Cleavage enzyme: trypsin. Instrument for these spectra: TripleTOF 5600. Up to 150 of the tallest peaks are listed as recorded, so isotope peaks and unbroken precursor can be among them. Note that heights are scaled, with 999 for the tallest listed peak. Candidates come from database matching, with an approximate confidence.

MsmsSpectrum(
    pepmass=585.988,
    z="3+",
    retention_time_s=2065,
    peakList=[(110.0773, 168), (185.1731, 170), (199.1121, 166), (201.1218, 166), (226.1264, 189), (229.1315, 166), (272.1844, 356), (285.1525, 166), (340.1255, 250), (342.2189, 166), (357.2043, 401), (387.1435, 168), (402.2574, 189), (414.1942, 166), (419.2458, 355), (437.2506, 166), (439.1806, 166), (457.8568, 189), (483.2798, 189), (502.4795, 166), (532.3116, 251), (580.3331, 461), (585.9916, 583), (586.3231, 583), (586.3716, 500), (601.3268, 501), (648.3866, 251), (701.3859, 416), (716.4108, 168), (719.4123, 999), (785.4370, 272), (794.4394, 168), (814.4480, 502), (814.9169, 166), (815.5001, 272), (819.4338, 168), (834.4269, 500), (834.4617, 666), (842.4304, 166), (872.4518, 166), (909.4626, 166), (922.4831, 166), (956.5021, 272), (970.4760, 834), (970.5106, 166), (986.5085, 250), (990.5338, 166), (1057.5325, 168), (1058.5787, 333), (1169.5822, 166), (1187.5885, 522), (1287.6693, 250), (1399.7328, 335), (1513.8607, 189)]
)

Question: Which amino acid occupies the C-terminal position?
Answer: Arginine, i.e. R.

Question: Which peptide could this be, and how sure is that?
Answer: KDLLVESHDAVFQVR
Chance of being right: 99%

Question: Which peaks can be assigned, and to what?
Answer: 402.2574 = y_3+; 648.3866 = y_5+; 719.4123 = y_6+; 834.4617 = y_7+; 1058.5787 = y_9+; 1187.5885 = y_10+; 1399.7328 = y_12+; 814.4480 = y_14++; 357.2043 = b_3+; 785.4370 = b_7+; 922.4831 = b_8+; 532.3116 = y_4-NH3+; 1169.5822 = y_10-H2O+; 226.1264 = b_2-H2O+; 580.3331 = prec-NH3+++; 585.9916 = prec+++; 340.1255 = SHD internal; 586.3231 = prec+++ 13C

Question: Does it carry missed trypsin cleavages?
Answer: Number missed: 1, directly after K1.

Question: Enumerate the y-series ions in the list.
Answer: y3, y5, y6, y7, y9, y10, y12 and y14.